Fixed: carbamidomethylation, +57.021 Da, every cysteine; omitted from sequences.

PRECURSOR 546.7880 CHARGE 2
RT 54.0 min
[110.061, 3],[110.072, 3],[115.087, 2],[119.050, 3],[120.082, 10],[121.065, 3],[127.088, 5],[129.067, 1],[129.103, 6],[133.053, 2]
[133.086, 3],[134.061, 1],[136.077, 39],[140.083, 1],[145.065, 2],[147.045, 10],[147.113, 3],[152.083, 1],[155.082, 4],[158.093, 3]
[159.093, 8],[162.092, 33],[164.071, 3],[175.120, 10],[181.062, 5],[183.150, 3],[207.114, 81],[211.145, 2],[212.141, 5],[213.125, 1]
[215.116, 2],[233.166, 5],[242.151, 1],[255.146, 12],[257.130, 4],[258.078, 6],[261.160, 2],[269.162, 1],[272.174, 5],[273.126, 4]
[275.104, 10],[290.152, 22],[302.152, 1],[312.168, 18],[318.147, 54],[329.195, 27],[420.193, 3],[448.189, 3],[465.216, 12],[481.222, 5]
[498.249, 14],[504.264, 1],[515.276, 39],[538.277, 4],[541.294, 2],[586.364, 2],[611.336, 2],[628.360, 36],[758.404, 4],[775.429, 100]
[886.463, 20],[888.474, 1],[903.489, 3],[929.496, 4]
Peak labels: 175.120 (y1 +R), 272.174 (y2 +P), 329.195 (y3 +G), 515.276 (y4 +W), 628.360 (y5 +L), 775.429 (y6 +F), 903.489 (y7 +Q), 318.147 (b2 +[Acetyl]-FQ), 465.216 (b3 +F), 158.093 (y1-NH3), 255.146 (y2-NH3), 312.168 (y3-NH3), 498.249 (y4-NH3), 611.336 (y5-NH3), 758.404 (y6-NH3), 886.463 (y7-NH3), 448.189 (b3-NH3), 162.092 (a1), 290.152 (a2), 538.277 (prec-NH3²⁺), 127.088 (internal GP-CO), 155.082 (internal GP), 233.166 (internal FL-CO), 261.160 (internal FL), 504.264 (internal FLWG), 120.082 (immonium F), 159.093 (immonium W)
Matches:
1. [Acetyl]-FQFLWGPR	99%
Calculated monoisotopic mass: 1091.5553 Da | Bonds covered: 7 of 7 | Protein match: Melanoma-associated antigen B2 (MAGEB2, O15479) | Residues: 271-278 | Taxon: Homo sapiens

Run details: The sample was obtained from Homo sapiens. The peptides come from proteins digested with trypsin. Fragmentation technique: HCD.